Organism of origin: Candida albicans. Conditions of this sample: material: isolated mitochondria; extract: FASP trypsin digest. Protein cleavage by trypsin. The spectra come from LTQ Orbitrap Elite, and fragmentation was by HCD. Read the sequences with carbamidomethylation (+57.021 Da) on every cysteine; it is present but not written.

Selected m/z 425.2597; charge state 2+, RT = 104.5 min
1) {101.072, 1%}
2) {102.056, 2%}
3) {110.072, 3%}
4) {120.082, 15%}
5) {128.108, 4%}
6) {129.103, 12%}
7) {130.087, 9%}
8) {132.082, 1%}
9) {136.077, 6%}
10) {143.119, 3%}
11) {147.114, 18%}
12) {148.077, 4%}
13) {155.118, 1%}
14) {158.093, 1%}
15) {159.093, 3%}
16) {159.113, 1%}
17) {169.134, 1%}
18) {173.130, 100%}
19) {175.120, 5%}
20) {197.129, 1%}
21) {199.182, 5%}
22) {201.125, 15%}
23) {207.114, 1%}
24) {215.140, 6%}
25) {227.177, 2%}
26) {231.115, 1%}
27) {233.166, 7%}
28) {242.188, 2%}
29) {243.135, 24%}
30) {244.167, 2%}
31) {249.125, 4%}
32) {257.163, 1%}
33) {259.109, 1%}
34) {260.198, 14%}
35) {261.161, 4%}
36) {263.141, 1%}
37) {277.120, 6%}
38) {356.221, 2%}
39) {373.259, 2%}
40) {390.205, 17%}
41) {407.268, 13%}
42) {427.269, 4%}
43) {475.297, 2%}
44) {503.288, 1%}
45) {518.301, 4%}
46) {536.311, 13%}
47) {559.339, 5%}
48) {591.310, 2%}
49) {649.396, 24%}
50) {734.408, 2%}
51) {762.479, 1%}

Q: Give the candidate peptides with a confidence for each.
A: SLIEFLK
Assignment confidence: 99%

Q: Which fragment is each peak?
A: 102.056 = imm E, 120.082 = imm F, 129.103 = y1-H2O+, 130.087 = y1-NH3+, 147.114 = y1+, 173.130 = a2+, 199.182 = internal LI-CO, 201.125 = b2+, 215.140 = internal IE-CO, 227.177 = internal LI, 233.166 = internal FL-CO, 242.188 = y2-H2O+, 243.135 = internal IE, 249.125 = internal EF-CO, 259.109 = internal EF-H2O, 260.198 = y2+, 261.161 = internal FL, 277.120 = internal EF, 356.221 = internal LIE, 390.205 = internal IEF, 407.268 = y3+, 503.288 = internal LIEF, 518.301 = y4-H2O+, 536.311 = y4+, 649.396 = y5+, 762.479 = y6+

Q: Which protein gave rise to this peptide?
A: Lysophospholipase (PLB4.5, A0A1D8PGF0), residues 76 to 82.

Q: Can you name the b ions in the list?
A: b2.